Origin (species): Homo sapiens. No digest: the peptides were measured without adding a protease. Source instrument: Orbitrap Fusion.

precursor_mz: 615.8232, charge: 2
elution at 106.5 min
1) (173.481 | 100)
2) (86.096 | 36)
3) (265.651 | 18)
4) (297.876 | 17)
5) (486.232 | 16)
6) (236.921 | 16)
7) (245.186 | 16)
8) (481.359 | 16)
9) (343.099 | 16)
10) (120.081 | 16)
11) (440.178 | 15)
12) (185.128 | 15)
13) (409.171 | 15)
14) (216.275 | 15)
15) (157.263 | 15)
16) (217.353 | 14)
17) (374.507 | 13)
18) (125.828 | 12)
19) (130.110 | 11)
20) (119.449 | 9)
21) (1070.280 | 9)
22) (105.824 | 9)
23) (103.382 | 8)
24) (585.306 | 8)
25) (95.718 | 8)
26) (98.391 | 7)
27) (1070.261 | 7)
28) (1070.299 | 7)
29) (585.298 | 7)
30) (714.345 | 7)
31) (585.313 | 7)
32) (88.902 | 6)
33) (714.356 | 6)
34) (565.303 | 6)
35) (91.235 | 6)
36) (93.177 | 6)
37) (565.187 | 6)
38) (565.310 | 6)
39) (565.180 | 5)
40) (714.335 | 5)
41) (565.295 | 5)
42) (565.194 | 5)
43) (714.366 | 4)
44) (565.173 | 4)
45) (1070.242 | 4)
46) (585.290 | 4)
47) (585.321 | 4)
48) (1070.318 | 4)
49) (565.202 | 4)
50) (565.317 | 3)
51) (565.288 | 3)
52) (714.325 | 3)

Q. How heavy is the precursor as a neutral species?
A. Multiplying (m/z − 1.00728) by 2 gives a neutral mass of 1229.632 Da.

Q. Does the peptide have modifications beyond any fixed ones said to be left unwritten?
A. No modification to report.

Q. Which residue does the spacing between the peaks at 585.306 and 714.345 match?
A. A difference of 129.039 is observed; it matches glutamate (E), residue mass 129.043.

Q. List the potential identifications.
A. ALWDVESGQLL
Assignment confidence: confident

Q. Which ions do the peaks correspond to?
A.
86.10,imm. L/I
185.13,b2+
245.19,y2+
486.23,b4+
585.31,b5+
714.35,b6+